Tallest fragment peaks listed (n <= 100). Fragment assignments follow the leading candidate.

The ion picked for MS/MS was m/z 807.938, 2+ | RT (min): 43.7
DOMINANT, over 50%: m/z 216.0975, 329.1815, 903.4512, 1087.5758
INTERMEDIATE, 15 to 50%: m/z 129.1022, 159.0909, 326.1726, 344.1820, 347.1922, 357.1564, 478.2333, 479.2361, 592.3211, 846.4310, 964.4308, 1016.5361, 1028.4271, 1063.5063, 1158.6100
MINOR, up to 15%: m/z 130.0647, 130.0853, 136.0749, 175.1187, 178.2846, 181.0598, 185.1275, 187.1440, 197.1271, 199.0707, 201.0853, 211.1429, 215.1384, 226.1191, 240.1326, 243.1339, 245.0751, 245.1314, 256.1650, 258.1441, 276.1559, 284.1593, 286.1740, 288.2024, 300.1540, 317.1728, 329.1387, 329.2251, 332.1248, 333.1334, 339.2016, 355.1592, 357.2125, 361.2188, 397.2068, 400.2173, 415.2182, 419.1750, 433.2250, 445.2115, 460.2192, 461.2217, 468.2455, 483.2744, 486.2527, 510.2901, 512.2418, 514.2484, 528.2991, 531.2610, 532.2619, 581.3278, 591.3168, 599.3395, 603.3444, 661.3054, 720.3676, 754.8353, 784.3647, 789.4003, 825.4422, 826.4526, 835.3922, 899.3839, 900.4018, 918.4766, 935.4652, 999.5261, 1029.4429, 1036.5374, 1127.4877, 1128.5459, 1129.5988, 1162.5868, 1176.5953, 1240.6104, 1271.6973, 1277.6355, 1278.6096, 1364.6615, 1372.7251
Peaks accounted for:
175.1187 → y1
215.1384 → a2
243.1339 → b2
256.1650 → int. LAA
286.1740 → int. TLA
300.1540 → int. GEL
326.1726 → b3-H2O
344.1820 → b3
357.2125 → int. TLAA
361.2188 → y3
415.2182 → int. ETLA
510.2901 → b5-H2O
528.2991 → b5
581.3278 → b6-H2O
599.3395 → b6
603.3444 → y5
846.4310 → y8
903.4512 → y9
1016.5361 → y10
1087.5758 → y11
1158.6100 → y12
1271.6973 → y13
Interpretation: LETLAAIGGGELESVR - very high, 99%
PTMs: none
Chemical formula: C69H119N19O25
Monoisotopic mass: 1613.8625 Da
Explained intensity: 37%
Precursor neutral mass: 1613.861 Da
Residues the ladder does not order: L1-E2, G9-E11, L12-E13, S14-V15

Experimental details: Proteolysis: trypsin. Fragmentation by HCD; spectra measured on Orbitrap Fusion Lumos.